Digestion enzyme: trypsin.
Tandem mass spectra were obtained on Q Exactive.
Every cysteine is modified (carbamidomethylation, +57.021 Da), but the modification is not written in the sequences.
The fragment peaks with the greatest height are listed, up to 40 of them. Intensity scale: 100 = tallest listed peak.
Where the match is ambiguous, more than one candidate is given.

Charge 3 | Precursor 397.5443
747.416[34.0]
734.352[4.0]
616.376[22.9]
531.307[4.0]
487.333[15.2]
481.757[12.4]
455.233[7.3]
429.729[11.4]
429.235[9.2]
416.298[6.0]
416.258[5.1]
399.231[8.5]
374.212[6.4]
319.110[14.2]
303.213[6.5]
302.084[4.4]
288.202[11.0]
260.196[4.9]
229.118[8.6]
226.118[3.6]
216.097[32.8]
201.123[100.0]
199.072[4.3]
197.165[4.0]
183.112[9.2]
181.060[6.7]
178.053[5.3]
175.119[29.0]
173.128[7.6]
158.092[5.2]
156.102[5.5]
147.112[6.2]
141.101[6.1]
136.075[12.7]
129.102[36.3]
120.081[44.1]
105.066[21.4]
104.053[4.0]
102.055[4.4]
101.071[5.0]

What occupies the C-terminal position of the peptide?
Arginine (R).

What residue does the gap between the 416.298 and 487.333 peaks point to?
That is a gap of 71.035, so it matches alanine (A) (residue mass 71.037).

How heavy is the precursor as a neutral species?
Result 1189.611 Da; calc: (m/z − 1.00728) × 3.

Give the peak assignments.
175.119 is y1 +R, 303.213 is y2 +K, 416.298 is y3 +L, 487.333 is y4 +A, 616.376 is y5 +E, 747.416 is y6 +M, 374.212 is y6++, 481.757 is y8++ +SQ, 229.118 is b2 +DL, 158.092 is y1-NH3, 429.235 is y7-H2O++, 429.729 is y7-NH3++, 201.123 is a2, 216.097 is internal SQ, 101.071 is immonium Q, 102.055 is immonium E, 104.053 is immonium M

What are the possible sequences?
DLSQMEALKR
Probability: 99%
Runners-up: none close